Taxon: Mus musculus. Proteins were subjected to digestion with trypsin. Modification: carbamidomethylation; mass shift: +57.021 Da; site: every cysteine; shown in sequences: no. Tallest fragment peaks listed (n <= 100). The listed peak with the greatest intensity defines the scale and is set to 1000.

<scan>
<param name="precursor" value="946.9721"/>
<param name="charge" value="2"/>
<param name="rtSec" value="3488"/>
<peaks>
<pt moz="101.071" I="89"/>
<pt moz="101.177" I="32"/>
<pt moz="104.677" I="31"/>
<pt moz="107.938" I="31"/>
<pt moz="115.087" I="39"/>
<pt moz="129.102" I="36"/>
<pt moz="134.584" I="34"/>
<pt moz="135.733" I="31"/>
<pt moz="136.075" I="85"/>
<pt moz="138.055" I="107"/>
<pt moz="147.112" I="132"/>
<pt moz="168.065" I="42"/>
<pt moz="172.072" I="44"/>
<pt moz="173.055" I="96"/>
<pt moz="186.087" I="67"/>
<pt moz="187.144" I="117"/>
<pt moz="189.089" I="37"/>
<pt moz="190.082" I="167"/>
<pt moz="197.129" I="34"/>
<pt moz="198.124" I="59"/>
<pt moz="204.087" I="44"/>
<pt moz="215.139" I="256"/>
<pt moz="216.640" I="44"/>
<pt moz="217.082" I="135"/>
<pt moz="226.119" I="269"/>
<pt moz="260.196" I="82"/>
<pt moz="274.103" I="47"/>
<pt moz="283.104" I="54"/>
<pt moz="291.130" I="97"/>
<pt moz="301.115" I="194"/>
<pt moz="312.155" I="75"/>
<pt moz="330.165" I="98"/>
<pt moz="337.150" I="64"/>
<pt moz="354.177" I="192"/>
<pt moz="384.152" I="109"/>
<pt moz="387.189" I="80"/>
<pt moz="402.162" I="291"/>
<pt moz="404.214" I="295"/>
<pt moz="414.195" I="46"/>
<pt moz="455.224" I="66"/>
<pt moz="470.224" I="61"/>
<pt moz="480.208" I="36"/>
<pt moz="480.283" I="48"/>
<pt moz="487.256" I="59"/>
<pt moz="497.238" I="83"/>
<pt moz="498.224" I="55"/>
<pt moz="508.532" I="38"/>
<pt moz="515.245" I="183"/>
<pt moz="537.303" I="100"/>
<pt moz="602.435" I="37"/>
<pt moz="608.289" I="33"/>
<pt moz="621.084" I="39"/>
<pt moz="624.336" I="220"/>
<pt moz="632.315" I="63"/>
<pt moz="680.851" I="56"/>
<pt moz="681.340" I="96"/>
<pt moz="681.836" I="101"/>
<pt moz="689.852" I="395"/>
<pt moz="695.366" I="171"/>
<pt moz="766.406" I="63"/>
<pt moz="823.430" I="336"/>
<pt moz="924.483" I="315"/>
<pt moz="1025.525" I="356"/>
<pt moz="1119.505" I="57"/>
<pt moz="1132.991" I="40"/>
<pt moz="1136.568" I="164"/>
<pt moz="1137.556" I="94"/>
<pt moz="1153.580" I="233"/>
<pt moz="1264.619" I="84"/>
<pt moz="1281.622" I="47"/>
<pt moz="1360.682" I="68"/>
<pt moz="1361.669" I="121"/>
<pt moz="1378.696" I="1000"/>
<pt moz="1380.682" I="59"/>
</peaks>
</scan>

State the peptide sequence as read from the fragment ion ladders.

The neutral mass calculated from the precursor m/z 946.9721 and charge 2+ is 1891.930 Da.

y-ion series, C-terminus onward, starting at 19.018 (water plus a proton):
y1 147.112: +128.094 = K
y2 260.196: +113.084 = L/I
y4 480.283: +220.087 = tentatively G + Y, order unknown
y5 537.303: +57.020 = G
y6 624.336: +87.033 = S
y7 695.366: +71.030 = A
y8 766.406: +71.040 = A
y9 823.430: +57.024 = G
y10 924.483: +101.053 = T
y11 1025.525: +101.042 = T
y12 1153.580: +128.055 = Q
y14 1378.696: +225.116 = tentatively P + Q, order unknown
The gap from the last y ion to the whole peptide (MH+) is 514.24, which corresponds to a gap of unknown composition

b series, N-terminal residue first, counted from a proton (1.007):
b2 215.139: +214.132 = tentatively L/I + T, order unknown
b3 330.165: +115.026 = a mass that would fit D
b4 387.189: +57.024 = G
b5 515.245: +128.056 = Q

Combined: {214.132}{115.026}GQ{225.116}QTTGAASG{220.087}LK. These steps give only the mass of each gap. Read L as L or I.

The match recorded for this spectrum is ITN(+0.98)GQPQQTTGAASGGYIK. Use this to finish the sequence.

The gap of 214.132 is IT, calculated 214.132.
The gap of 115.026 is N(+0.98), calculated 115.027.
The gap of 225.116 is PQ, calculated 225.111.
The gap of 220.087 is GY, calculated 220.085.
The whole peptide comes to 1891.928 Da, against 1891.930 measured.

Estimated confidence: near certain, 99%
Fragment matches: y14 1378.696; y14^2 689.852; y11 1025.525; y9 823.430; y10 924.483; int(TN(+0.98)GQ) 402.162; int(QP) 226.119; b2 215.139; y12 1153.580; y6 624.336; int(N(+0.98)GQ) 301.115; int(QPQ) 354.177; b5 515.245; y7 695.366; y12-NH3 1136.568; int(TN(+0.98)) 217.082; y1 147.112; y14-NH3 1361.669; a2 187.144; y14-NH3^2 13C 681.836; y5 537.303; b3 330.165; y14-NH3^2 681.340; int(N(+0.98)G) 173.055; imm(Q) 101.071; imm(Y) 136.075; y13-NH3 1264.619; b5-H2O 497.238; y2 260.196; b4 387.189; b3-H2O 312.155; y14-H2O 1360.682; int(GQ) 186.087; int(PQQT) 455.224; y13-H2O^2 632.315; y8 766.406; int(QP-CO) 198.124; y14-H2O^2 680.851; b5-NH3 498.224; y4 480.283; int(TN(+0.98)G) 274.103; int(TN(+0.98)-CO) 189.089; y1-H2O 129.102; b2-H2O 197.129